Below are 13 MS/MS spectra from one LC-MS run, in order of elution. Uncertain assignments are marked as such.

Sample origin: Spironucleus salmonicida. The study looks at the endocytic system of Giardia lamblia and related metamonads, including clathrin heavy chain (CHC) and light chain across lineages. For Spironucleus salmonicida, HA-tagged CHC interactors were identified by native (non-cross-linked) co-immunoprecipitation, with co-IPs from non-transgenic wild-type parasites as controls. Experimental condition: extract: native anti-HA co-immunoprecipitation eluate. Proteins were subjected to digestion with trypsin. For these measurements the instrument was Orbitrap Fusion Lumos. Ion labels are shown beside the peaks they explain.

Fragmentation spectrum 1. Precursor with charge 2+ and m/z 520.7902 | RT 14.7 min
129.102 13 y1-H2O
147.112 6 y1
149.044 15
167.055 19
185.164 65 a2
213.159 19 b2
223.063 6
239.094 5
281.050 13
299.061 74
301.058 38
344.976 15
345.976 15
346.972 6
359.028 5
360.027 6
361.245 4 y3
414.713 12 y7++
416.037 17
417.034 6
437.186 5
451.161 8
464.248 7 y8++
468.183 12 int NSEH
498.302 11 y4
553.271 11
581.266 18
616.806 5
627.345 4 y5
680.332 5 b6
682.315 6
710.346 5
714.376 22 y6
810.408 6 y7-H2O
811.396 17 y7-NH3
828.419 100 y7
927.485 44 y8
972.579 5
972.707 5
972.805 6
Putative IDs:
1. IVNSEHLTK (99%)
Elemental formula: C45H77N13O15 | Share of listed intensity explained: 53% | Observed mass: 1039.566 Da

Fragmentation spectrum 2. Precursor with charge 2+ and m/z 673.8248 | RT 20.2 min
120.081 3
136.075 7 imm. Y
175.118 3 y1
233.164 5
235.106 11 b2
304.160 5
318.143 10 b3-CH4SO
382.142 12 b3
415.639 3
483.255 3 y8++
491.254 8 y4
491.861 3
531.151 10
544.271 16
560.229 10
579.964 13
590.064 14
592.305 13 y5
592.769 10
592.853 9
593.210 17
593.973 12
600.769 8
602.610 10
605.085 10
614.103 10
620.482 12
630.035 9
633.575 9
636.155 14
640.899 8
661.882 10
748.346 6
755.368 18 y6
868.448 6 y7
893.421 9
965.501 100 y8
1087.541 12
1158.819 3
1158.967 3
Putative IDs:
1. YAM[Oxidation]PLYTTTNR (99%)
Elemental formula: C59H91N15O19S | Share of listed intensity explained: 42% | Observed mass: 1345.635 Da

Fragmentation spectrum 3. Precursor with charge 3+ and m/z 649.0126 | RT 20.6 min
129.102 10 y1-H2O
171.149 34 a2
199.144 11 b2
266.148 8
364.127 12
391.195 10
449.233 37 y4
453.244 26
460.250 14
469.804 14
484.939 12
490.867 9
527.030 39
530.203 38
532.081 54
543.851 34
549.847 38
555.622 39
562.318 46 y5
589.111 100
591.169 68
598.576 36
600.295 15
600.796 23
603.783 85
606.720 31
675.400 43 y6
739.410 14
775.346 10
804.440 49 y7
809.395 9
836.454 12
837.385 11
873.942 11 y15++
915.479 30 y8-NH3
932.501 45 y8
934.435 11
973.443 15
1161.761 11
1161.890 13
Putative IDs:
1. VVIKNENSEQELINSTK (90%)
Elemental formula: C82H141N23O31 | Share of listed intensity explained: 28% | Observed mass: 1944.016 Da

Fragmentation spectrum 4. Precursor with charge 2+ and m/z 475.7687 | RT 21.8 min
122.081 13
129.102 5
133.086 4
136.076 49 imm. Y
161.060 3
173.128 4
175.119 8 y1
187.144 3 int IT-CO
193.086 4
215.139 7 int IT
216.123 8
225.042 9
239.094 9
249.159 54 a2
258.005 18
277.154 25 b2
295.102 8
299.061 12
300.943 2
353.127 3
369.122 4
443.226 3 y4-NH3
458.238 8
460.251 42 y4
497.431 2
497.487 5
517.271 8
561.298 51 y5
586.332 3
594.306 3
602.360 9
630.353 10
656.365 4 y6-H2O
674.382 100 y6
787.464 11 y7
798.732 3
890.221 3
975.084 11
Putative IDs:
1. YLITPSTR (99%)
Elemental formula: C43H71N11O13 | Share of listed intensity explained: 68% | Observed mass: 949.523 Da

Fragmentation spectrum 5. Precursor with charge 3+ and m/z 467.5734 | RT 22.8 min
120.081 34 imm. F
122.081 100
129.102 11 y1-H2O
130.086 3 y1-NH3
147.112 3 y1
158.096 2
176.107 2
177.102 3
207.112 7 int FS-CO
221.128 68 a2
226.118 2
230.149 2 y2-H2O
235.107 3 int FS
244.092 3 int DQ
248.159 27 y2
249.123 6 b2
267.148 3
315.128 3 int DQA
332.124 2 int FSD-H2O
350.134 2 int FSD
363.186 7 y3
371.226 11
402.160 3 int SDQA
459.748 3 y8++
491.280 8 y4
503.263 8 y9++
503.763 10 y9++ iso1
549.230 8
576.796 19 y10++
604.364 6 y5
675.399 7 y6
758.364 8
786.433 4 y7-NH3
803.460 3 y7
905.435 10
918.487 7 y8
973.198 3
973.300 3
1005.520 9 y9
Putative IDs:
1. TFFSDQAIKDTK (99%)
Elemental formula: C63H97N15O21 | Share of listed intensity explained: 63% | Observed mass: 1399.698 Da

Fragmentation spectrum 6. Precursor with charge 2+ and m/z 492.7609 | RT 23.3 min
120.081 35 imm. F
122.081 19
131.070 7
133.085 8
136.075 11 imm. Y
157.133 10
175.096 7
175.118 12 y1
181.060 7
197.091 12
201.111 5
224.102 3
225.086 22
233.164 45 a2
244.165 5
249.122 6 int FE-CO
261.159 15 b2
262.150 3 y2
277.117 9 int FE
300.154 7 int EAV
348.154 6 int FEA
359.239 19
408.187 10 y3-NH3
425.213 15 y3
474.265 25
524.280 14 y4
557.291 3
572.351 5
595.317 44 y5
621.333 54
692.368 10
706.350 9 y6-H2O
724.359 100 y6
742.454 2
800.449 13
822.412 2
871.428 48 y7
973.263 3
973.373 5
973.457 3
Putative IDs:
1. IFEAVYSR (99%)
Elemental formula: C46H69N11O13 | Share of listed intensity explained: 61% | Observed mass: 983.507 Da

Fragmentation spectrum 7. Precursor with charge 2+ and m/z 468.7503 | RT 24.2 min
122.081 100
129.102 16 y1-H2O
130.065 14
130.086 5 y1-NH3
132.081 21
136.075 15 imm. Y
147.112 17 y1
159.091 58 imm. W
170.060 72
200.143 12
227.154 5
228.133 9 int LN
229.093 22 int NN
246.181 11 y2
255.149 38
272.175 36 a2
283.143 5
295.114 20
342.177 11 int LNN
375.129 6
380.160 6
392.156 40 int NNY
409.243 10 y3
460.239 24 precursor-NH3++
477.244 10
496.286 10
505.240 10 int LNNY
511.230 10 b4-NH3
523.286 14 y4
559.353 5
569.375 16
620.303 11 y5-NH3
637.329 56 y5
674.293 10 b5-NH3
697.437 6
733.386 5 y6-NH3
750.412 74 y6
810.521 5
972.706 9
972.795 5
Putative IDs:
1. WLNNYVK (99%)
Elemental formula: C45H65N11O11 | Share of listed intensity explained: 56% | Observed mass: 935.486 Da

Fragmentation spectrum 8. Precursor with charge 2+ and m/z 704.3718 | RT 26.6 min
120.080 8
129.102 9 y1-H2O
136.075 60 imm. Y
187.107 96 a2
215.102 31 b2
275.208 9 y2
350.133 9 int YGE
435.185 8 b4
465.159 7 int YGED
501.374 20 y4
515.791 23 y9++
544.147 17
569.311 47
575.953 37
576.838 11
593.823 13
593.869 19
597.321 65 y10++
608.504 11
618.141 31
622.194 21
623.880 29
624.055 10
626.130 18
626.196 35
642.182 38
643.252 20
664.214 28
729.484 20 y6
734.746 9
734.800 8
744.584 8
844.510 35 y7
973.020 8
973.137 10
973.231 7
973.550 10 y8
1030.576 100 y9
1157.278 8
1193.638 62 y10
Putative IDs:
1. DVYGEDLDLLKK (99%)
Elemental formula: C63H102N14O22 | Share of listed intensity explained: 56% | Observed mass: 1406.729 Da

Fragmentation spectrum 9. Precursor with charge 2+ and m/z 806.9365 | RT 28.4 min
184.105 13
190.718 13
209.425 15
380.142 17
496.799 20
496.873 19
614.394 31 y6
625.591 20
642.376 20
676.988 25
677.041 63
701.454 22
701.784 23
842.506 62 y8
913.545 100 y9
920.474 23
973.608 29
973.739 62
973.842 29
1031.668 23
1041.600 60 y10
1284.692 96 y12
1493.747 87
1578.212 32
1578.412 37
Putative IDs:
1. SLQDQQADIALAAIR (90%)
Elemental formula: C68H117N21O24 | Share of listed intensity explained: 37% | Observed mass: 1611.858 Da

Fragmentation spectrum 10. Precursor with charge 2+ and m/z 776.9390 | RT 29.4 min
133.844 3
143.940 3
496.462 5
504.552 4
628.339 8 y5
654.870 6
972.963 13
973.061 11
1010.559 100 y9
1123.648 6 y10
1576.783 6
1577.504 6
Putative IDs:
1. SLTQLPLTAPINER (60%)
2. something unlisted (40%)
Observed mass: 1551.863 Da

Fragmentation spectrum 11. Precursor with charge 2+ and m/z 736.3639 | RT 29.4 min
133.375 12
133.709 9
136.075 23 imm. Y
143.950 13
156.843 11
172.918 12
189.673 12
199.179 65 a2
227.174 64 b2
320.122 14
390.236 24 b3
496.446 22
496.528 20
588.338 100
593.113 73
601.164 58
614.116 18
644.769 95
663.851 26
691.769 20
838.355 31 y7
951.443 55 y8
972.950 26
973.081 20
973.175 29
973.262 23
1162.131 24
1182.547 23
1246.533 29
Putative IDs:
1. LIYMIDDLNM[Oxidation]SK (90%)
Elemental formula: C64H106N14O21S2 | Share of listed intensity explained: 28% | Observed mass: 1470.713 Da

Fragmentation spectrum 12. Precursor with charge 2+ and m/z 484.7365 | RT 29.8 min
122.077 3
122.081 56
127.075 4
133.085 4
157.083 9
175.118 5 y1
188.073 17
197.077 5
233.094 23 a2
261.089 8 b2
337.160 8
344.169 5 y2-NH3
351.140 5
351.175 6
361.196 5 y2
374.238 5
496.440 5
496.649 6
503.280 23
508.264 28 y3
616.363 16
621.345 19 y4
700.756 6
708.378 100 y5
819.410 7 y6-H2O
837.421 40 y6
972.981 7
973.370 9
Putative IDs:
1. MESIFWR (99%)
Elemental formula: C45H65N11O11S | Share of listed intensity explained: 55% | Observed mass: 967.458 Da

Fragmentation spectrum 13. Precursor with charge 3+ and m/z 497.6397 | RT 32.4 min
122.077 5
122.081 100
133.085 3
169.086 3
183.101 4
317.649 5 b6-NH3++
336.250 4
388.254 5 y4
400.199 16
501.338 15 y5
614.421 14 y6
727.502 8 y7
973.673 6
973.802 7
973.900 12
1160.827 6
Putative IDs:
1. NTALHNLLIIAAVK (90%)
Elemental formula: C68H119N19O18 | Share of listed intensity explained: 22% | Observed mass: 1489.897 Da